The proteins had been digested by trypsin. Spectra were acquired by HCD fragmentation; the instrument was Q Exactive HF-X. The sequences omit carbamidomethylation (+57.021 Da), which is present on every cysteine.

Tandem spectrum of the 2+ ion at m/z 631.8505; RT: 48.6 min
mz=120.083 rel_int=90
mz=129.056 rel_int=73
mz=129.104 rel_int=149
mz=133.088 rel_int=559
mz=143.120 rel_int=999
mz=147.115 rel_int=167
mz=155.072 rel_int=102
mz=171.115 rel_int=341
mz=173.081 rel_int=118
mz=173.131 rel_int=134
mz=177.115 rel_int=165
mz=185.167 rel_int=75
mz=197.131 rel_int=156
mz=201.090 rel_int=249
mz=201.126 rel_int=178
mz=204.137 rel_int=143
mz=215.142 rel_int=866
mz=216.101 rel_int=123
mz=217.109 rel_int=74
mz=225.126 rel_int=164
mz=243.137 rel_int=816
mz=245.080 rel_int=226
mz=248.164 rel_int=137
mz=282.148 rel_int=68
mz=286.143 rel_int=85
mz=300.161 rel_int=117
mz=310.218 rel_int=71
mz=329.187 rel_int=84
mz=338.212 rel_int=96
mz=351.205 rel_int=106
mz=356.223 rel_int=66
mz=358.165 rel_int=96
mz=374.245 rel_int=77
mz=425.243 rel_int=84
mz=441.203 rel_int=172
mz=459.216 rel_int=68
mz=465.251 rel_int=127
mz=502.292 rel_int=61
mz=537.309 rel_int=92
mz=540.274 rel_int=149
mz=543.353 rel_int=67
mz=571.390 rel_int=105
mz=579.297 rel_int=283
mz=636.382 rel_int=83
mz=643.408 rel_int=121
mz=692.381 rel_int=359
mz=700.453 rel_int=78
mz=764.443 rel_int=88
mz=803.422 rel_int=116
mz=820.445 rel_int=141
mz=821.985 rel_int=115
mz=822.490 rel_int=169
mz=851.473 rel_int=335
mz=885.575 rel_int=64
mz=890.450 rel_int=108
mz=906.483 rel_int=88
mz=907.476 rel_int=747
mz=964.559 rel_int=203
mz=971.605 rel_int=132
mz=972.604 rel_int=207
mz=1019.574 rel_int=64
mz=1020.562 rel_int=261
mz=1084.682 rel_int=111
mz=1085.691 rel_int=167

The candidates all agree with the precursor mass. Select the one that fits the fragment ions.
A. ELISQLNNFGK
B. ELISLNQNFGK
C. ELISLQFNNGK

Answer: A, ELISQLNNFGK.

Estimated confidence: 99%
Interpreted peaks:
ion	m/z
Imm-F	120.083
y1-H2O	129.104
y1	147.115
y2	204.137
a2	215.142
b2-H2O	225.126
b2	243.137
int(ISQ)	329.187
b3-H2O	338.212
y3	351.205
b3	356.223
b4-H2O	425.243
y4	465.251
y5	579.297
y6	692.381
y7-NH3	803.422
y7	820.445
y8-NH3	890.450
y8	907.476
y9	1020.562
Probably mixed in: EAVLSQVYNLK (2+), giving b2 201.090, b3 300.161, y3 374.245, y4 537.309, y5 636.382, y6 764.443, y7 851.473, y8 964.559